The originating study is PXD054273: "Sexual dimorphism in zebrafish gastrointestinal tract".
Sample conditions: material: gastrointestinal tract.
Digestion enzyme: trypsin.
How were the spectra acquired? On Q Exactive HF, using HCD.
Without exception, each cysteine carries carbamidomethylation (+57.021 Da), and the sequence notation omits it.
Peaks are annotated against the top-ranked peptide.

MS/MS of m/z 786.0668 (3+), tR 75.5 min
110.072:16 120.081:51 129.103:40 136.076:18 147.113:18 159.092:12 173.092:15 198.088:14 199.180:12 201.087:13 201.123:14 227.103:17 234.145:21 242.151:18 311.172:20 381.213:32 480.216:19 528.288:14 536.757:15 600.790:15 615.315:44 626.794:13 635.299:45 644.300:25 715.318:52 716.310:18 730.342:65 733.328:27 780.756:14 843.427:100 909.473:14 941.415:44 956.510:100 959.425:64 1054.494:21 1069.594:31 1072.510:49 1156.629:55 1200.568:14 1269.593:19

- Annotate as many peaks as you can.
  {"147.113": "y1+ +K", "234.145": "y2+ +S", "381.213": "y3+ +F", "528.288": "y4+ +F", "615.315": "y5+ +S", "730.342": "y6+ +D", "843.427": "y7+ +L", "956.510": "y8+ +L", "1069.594": "y9+ +L", "1156.629": "y10+ +S", "201.087": "b2+ +EA", "733.328": "b6+", "959.425": "b8+ +PE", "480.216": "b8++", "1072.510": "b9+ +L", "536.757": "b9++", "1200.568": "b10+ +Q", "600.790": "b10++", "644.300": "b11++ +S", "129.103": "y1-H2O+", "715.318": "b6-H2O+", "941.415": "b8-H2O+", "1054.494": "b9-H2O+", "1269.593": "b11-H2O+", "635.299": "b11-H2O++", "173.092": "a2+", "201.123": "internal-SL", "227.103": "internal-PE", "242.151": "internal-LQ", "120.081": "Imm-F"}

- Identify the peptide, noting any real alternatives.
  EAFDRNPELQSLLLDSFFSK
Match confidence: very strong, 99%
Other candidates: none found

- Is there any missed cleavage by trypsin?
  1; cleavage was missed after R5.

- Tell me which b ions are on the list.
  b2, b6, b8, b9, b10 and b11.

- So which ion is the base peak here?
  m/z 843.427 is y7+: the last 7 residues (LDSFFSK), charge 1+.

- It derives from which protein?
  6-phosphogluconate dehydrogenase, decarboxylating (pgd, F1Q883), residues 406 to 425.